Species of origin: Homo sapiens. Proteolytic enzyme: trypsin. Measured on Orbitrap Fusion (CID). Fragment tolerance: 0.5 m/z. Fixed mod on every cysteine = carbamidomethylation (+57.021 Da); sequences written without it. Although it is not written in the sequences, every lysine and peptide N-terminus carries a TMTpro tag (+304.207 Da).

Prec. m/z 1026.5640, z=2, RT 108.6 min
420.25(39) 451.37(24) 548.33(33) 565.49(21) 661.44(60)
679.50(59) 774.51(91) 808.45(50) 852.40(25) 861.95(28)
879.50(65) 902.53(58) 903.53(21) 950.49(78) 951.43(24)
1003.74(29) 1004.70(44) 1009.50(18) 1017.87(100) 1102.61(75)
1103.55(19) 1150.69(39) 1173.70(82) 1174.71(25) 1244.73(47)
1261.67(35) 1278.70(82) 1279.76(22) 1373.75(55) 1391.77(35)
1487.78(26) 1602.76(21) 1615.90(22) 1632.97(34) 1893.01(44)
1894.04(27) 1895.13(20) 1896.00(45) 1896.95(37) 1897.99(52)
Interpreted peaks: y1 (451.37), y2 (565.49), y3 (679.50), y4 (808.45), y5 (879.50), y6 (950.49), y8 (1150.69), y9 (1278.70), y10 (1391.77), y12 (1632.97), b1 (420.25), b2 (548.33), b3 (661.44), b4 (774.51), b5 (902.53), b7 (1102.61), b8 (1173.70), b9 (1244.73), b10 (1373.75), b11 (1487.78), y9-NH3 (1261.67), y12-NH3 (1615.90), p-H2O²⁺ (1017.87), b5+i (903.53), y6+i (951.43), b7+i (1103.55), b8+i (1174.71), y9+i (1279.76)
Proposed sequence: DQLIQEAAAENNK
Match probability: 99%
Other candidates: -
Modified residues: only the fixed ones | Molecular formula: C75[13C]14H148N20[15N]4O30 | Theoretical neutral mass: 2051.1144 Da | Share of listed intensity explained: 77% | Bond coverage: 11 of 12 | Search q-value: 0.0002 | From protein: Golgin subfamily B member 1 (GOLGB1, Q14789) | Measured neutral mass: 2051.113 Da | Order not shown by the fragments: E6-A7